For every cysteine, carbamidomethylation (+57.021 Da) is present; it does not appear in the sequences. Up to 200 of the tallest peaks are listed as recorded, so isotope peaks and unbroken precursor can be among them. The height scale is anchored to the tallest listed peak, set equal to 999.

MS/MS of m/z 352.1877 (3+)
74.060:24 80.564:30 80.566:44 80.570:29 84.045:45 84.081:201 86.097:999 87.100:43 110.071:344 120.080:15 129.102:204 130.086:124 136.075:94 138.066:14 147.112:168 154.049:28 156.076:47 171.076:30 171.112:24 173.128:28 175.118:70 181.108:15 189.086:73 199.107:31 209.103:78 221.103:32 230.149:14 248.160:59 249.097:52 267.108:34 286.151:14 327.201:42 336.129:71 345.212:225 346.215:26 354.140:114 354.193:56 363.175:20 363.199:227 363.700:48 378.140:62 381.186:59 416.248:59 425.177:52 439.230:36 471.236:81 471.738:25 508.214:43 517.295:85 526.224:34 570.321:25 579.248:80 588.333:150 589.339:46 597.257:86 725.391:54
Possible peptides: {"LSEHATAPTK": "99%"}
Elemental formula: C45H75N13O16 | Mass error: -4.0 ppm | Explained intensity: 82% | Neutral mass: 1053.541 Da
Fragment assignments:
- y1 2+, 74.060
- Imm-E-H2O, 84.045
- Imm-K-NH3, 84.081
- Imm-L/I, 86.097
- Imm-L/I 13C, 87.100
- Imm-H, 110.071
- y1-H2O, 129.102
- y1-NH3, 130.086
- y1, 147.112
- int(PT-CO), 171.112
- a2, 173.128
- int(HA-CO), 181.108
- int(PT), 199.107
- int(HA), 209.103
- y2-H2O, 230.149
- y2, 248.160
- int(EH-H2O), 249.097
- int(EH), 267.108
- y3-H2O, 327.201
- int(SEH-H2O), 336.129
- y3, 345.212
- y3 13C, 346.215
- int(SEH), 354.140
- y7-H2O 2+, 354.193
- y7 2+, 363.199
- y7 2+ 13C, 363.700
- int(HATA), 381.186
- y4, 416.248
- int(SEHA), 425.177
- y9 2+, 471.236
- y9 2+ 13C, 471.738
- y5, 517.295
- y6-H2O, 570.321
- y6, 588.333
- y6 13C, 589.339
- y7, 725.391

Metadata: Sample organism: Bos taurus. Conditions of this sample: strain: TBL20 (BL20 infected with Theileria annulata Hissar); material: extracellular vesicles from culture supernatant; treatment: Theileria annulata infection; time: 12 hours conditioning; medium: RPMI with 20% EV-depleted fetal calf serum; extract: ultracentrifugation EV pellet, tryptic digest. Proteins were subjected to digestion with trypsin. Run on Q Exactive.